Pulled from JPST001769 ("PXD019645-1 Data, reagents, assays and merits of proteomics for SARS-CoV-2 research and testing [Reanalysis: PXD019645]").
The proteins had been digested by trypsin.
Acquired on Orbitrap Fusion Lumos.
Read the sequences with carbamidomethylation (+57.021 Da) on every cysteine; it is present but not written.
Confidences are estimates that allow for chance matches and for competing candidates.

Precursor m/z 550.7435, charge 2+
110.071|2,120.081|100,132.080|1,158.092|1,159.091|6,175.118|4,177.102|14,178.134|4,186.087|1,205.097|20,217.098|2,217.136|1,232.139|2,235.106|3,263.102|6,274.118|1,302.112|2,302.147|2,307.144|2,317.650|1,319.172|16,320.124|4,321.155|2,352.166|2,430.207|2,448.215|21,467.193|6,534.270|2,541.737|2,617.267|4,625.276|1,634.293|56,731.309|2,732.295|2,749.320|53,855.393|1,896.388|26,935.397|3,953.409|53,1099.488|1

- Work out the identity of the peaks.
  y1 +R = 175.118, y2 +G = 232.139, y3 +S = 319.172, y4 +E = 448.215, y5 +W = 634.293, y5^2+ = 317.650, y6 +D = 749.320, y7 +F = 896.388, y8 +G = 953.409, b2 +FG = 205.097, b3 +F = 352.166, b4 +D = 467.193, y1-NH3 = 158.092, y3-NH3 = 302.147, y4-H2O = 430.207, y5-NH3 = 617.267, y6-H2O = 731.309, y6-NH3 = 732.295, y8-H2O = 935.397, a2 = 177.102, precursor-H2O^2+ = 541.737, internal FD-CO = 235.106, internal FD = 263.102, internal DW-CO = 274.118, internal DW = 302.112, internal GFD = 320.124, immonium F = 120.081, immonium W = 159.091

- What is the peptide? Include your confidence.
  FGFDWESGR
Confidence in the match: almost certain, 99%

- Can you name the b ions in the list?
  b2, b3 and b4.

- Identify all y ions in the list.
  y1, y2, y3, y4, y5, y6, y7 and y8.

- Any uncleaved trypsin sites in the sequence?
  No.